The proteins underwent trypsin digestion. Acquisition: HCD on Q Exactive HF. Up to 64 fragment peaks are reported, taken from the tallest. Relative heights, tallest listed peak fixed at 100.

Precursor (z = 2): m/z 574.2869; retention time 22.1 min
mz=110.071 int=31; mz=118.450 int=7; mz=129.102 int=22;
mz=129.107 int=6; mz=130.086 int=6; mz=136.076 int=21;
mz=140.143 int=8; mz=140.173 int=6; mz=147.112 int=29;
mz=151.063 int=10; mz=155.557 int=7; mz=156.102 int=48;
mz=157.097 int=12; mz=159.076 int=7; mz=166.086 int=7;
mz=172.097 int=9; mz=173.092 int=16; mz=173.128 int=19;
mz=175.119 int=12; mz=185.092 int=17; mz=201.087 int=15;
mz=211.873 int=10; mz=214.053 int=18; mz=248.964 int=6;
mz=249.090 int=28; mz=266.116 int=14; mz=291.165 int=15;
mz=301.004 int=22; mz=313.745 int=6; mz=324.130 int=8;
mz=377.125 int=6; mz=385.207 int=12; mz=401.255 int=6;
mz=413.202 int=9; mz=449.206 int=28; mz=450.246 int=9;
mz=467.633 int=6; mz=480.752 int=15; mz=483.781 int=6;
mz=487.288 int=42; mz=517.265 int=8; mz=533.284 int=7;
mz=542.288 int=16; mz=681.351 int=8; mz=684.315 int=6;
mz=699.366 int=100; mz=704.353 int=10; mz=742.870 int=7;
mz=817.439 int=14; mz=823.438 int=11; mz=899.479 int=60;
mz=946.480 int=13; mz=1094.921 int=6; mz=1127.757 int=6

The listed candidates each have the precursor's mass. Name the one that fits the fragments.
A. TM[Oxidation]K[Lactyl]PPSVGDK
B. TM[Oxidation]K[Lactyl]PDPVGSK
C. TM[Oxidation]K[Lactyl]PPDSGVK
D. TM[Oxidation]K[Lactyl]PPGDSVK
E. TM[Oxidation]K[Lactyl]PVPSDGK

B, TM[Oxidation]K[Lactyl]PDPVGSK.

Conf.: 90%
Fragment ions: y7 (699.366), y8 (899.479), y5 (487.288), y1 (147.112), b3 (449.206), b2 (249.090), y1-H2O (129.102), b2-CH4SO (185.092), p-CH4SO²⁺ (542.288), y3 (291.165), b3-CH4SO (385.207), internal K[Lactyl]PD (413.202), y8²⁺ (450.246), y7-H2O (681.351), y1-NH3 (130.086)